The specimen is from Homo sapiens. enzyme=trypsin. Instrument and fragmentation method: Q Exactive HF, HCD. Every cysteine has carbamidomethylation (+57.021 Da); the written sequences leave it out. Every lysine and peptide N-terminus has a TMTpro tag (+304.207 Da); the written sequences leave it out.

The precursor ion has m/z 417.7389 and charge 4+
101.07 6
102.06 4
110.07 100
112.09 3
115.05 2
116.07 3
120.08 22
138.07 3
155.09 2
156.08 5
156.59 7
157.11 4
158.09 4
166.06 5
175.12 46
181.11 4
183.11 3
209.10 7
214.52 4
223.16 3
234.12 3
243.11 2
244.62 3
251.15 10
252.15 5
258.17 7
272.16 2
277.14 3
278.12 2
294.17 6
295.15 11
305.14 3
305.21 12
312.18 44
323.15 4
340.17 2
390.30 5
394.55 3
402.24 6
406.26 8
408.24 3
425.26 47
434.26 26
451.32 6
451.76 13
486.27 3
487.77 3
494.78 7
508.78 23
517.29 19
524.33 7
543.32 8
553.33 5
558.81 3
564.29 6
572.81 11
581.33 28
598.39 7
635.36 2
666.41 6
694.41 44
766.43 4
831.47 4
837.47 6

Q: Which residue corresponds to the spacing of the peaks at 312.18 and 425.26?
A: The difference is 113.08, which corresponds to leucine or isoleucine (L/I), residue mass 113.08.

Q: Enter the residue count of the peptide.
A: 11 residues long.

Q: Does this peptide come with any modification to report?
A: None.

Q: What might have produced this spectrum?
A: EFLHANQVIHR
Match probability: 0.99
Runners-up: -

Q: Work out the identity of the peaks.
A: 175.12 (y1) | 312.18 (y2) | 156.59 (y2^2+) | 425.26 (y3) | 524.33 (y4) | 766.43 (y6) | 837.47 (y7) | 487.77 (y8^2+) | 434.26 (b1) | 581.33 (b2) | 694.41 (b3) | 831.47 (b4) | 451.76 (b5^2+) | 508.78 (b6^2+) | 572.81 (b7^2+) | 157.11 (y1-18) | 158.09 (y1-17) | 294.17 (y2-18) | 295.15 (y2-17) | 408.24 (y3-17) | 635.36 (y5-17) | 564.29 (b7-17^2+) | 406.26 (a1) | 553.33 (a2) | 666.41 (a3) | 181.11 (int HA-28) | 209.10 (int HA) | 223.16 (int LH-28) | 243.11 (int NQ) | 251.15 (int LH) | 323.15 (int HAN) | 101.07 (Imm-Q) | 102.06 (Imm-E) | 110.07 (Imm-H) | 112.09 (Imm-R-17) | 120.08 (Imm-F) | 305.21 (cleaved tag)

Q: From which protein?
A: Serine/threonine-protein kinase PAK 2 (PAK2, Q13177), residues 357 to 367.